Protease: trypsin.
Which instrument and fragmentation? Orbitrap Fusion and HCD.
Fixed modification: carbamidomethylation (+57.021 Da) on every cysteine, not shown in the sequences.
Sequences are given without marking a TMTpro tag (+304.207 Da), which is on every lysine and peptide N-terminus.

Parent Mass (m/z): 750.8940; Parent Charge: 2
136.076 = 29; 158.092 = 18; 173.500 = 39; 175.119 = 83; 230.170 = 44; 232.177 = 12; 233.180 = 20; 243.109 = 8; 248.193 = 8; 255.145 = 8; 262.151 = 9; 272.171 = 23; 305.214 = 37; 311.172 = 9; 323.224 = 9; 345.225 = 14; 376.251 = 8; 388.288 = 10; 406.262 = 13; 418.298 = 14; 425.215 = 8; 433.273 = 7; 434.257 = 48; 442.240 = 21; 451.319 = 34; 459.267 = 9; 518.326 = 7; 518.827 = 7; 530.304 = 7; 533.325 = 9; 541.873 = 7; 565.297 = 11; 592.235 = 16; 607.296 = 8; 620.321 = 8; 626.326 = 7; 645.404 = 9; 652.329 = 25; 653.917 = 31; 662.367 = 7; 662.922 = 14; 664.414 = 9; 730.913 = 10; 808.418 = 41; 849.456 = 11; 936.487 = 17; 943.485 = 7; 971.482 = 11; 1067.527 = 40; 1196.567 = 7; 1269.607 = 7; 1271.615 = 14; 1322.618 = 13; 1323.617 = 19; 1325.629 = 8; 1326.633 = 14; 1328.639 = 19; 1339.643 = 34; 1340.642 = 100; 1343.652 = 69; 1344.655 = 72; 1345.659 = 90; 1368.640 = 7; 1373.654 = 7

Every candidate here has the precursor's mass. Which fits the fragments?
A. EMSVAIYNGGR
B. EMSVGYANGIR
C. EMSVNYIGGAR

B
Matched b and y ions per candidate: 7 for A, 12 for B and 7 for C.

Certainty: confident, 99%
Annotated peaks: y1 175.119, b1 434.257, b5 808.418, y10 1067.527, cleaved tag 305.214, Y immonium 136.076, b3 652.329, y4-NH3 442.240, y1-NH3 158.092, y9 936.487, y3 345.225, a1 406.262, b6 971.482, b2 565.297, y8 849.456, y4 459.267, int(ANG) 243.109, b9-NH3 1196.567, a6 943.485, y5 530.304